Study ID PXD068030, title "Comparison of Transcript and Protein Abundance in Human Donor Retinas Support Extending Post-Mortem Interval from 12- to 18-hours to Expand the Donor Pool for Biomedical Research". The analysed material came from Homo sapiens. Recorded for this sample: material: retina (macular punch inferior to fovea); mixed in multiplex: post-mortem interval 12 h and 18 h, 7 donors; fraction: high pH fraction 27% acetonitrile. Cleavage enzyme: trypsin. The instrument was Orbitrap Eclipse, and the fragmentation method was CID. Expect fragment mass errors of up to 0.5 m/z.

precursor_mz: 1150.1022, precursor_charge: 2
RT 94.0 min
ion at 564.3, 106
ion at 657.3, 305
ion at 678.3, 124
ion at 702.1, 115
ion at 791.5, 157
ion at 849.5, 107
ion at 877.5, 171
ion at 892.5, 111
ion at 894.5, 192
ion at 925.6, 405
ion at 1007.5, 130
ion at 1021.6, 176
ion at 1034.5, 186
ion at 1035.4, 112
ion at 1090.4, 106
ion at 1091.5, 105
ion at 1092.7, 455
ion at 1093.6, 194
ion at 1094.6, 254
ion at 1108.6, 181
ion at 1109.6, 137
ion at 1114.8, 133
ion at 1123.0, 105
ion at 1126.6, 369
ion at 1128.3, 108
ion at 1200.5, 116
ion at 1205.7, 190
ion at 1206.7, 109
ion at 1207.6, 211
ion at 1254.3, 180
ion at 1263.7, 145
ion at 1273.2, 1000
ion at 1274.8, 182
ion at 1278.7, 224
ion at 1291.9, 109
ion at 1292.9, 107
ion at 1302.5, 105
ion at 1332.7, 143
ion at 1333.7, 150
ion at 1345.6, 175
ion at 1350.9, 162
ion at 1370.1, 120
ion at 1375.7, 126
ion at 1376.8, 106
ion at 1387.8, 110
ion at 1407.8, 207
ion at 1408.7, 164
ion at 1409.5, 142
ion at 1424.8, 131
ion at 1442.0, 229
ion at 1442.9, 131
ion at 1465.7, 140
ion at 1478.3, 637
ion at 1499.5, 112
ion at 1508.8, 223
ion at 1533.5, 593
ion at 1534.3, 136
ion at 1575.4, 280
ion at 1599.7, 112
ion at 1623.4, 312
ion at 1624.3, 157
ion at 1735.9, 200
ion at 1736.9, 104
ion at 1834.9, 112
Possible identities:
1. (tmtpro)-C(cam)VNLTEALSLYEEQLGR (prob. 99%)
Modifications: a TMTpro tag on the N-terminus and carbamidomethylation on C1; Formula: C93[13C]7H164N24[15N]2O33S; Intensity explained: 30%; Termini: one end was not made by the enzyme; Order not fixed by the main ion series: Y11-R17
Fragment assignments:
- b2, 564.3
- b3, 678.3
- b4, 791.5
- b5, 892.5
- y7, 894.5
- y8, 1007.5
- b6, 1021.6
- b7, 1092.7
- b7 isotope, 1093.6
- y9, 1094.6
- b8, 1205.7
- b8 isotope, 1206.7
- y10, 1207.6
- y11, 1278.7
- b10-18, 1387.8
- y12, 1407.8
- y12 isotope, 1408.7
- y13, 1508.8
- y15, 1735.9
- y15 isotope, 1736.9
- y16, 1834.9